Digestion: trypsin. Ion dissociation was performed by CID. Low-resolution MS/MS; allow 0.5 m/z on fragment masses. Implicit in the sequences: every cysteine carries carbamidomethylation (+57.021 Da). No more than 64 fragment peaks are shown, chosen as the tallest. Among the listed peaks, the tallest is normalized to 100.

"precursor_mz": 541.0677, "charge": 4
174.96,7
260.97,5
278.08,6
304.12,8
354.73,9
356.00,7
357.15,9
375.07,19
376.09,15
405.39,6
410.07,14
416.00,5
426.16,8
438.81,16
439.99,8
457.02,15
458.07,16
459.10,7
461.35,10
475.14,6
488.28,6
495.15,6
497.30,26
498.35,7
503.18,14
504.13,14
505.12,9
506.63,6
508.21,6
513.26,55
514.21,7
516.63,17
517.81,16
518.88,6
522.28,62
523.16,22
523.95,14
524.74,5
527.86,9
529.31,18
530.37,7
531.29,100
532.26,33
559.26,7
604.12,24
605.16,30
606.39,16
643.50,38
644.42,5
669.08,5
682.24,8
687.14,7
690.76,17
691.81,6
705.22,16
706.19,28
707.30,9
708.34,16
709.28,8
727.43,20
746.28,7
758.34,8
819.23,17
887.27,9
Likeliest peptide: DVKKPAAAPAPAPAPAPAPAKPK [99%]
Precursor error: -0.1 ppm
Bonds covered: 4 of 22
Measured neutral mass: 2160.242 Da
Order taken from the database: D1-A8, P9-A12, P13-A14, P15-A16, P17-K23
Explained peaks: 354.73 (y7^2), 438.81 (y9^2), 522.28 (y5-H2O), 559.26 (b12^2), 643.50 (b14^2), 690.76 (y15^2), 708.34 (y7), 709.28 (y7 iso1), 727.43 (b16^2)